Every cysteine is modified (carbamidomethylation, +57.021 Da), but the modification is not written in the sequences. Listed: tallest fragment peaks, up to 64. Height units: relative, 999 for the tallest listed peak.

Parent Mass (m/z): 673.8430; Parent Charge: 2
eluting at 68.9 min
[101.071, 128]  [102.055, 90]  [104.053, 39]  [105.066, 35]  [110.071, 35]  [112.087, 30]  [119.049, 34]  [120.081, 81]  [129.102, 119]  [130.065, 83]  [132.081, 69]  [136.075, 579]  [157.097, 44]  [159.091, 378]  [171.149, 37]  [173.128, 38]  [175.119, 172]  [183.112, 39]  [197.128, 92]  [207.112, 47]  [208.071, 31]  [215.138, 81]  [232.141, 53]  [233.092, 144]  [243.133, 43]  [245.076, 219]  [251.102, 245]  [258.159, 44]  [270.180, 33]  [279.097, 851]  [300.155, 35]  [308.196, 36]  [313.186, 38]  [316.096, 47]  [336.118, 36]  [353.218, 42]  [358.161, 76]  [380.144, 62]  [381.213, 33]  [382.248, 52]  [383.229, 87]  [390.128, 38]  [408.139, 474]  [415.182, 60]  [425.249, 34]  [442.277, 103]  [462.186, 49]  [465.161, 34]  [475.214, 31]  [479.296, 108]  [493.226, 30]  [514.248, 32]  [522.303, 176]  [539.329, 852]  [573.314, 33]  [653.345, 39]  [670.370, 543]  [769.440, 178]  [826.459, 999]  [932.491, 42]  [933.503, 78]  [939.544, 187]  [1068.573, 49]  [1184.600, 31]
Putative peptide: YDEIGVMPPLGR
Conf.: almost certain
Molecular formula: C60H95N15O18S | Calculated monoisotopic mass: 1345.6700 Da | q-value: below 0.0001 | Protein match: Uncharacterized protein (PANT1444_LOCUS4317, A0A7S0E5Z5) | Position in protein: 91-102 | Organism: Phaeocystis antarctica | Residues the ladder does not order: Y1-D2, P9-L10
Peak identities:
102.06	immonium E
104.05	immonium M
112.09	immonium R-17
129.10	int GV-28
136.08	immonium Y
157.10	int GV
175.12	y1
215.14	int EI-28
232.14	y2
243.13	int EI
245.08	int DE
251.10	a2
270.18	int IGV
279.10	b2
300.16	int EIG
308.20	int PPL
358.16	int DEI
380.14	a3
390.13	b3-18
408.14	b3
415.18	int DEIG
425.25	y4-17
442.28	y4
522.30	y5-17
539.33	y5
653.35	y6-17
670.37	y6
769.44	y7
826.46	y8
939.54	y9

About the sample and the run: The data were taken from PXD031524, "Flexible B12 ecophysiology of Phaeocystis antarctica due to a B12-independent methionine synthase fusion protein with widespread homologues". Source species: Phaeocystis antarctica. Tryptic digests of culture proteins; trap and C18 reverse-phase nano-LC (140 min gradient) on a Q Exactive Orbitrap, data-dependent top-10 MS2, label-free. Proteins were subjected to digestion with trypsin. Mass spectrometer: Q Exactive.